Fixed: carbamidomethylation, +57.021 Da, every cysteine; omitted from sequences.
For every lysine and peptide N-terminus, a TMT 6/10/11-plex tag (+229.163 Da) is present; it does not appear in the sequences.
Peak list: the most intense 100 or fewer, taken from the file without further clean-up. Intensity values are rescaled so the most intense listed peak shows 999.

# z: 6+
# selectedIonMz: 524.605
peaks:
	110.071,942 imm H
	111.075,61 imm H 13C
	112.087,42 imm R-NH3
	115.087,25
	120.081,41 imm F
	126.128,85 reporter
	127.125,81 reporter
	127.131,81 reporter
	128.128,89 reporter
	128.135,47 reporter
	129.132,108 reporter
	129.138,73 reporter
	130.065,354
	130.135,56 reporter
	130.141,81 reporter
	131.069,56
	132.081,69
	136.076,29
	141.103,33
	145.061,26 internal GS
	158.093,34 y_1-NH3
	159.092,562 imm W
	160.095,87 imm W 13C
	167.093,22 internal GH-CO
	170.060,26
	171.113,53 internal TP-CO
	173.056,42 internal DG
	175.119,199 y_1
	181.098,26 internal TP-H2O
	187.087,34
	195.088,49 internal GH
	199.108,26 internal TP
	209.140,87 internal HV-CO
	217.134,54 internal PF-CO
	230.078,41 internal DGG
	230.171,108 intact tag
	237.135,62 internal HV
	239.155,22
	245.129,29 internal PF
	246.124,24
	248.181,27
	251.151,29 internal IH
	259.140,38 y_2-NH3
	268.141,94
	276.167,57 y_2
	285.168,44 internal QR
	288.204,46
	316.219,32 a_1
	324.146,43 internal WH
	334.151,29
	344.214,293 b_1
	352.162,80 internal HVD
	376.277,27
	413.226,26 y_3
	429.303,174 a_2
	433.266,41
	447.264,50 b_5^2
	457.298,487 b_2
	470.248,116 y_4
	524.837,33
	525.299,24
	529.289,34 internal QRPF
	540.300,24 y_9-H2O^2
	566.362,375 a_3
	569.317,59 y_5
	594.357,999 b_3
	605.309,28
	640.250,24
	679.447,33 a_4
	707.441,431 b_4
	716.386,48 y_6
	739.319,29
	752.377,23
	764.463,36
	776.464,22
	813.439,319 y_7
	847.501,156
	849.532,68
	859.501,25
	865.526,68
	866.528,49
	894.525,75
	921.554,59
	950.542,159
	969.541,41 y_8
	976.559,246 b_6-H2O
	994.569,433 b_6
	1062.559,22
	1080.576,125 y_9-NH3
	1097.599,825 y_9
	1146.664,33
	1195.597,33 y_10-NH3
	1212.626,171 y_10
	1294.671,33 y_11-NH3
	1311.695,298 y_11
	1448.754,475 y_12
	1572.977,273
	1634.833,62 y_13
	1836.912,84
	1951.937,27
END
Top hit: NIHLWTPTDGGSWHVDQRPFVGHTR (confidence 0.99)
Theoretical neutral mass: 3141.5848 Da
Source protein: Glutamate-rich WD repeat-containing protein 1 (GRWD1, Q9BQ67)
Species: Homo sapiens
Measured neutral mass: 3141.586 Da

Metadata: The origin of the sample is Homo sapiens. Protease: trypsin. The instrument in this experiment was Q Exactive HF-X. Processing: isotope clusters collapsed and converted to charge 1; other peaks left as measured.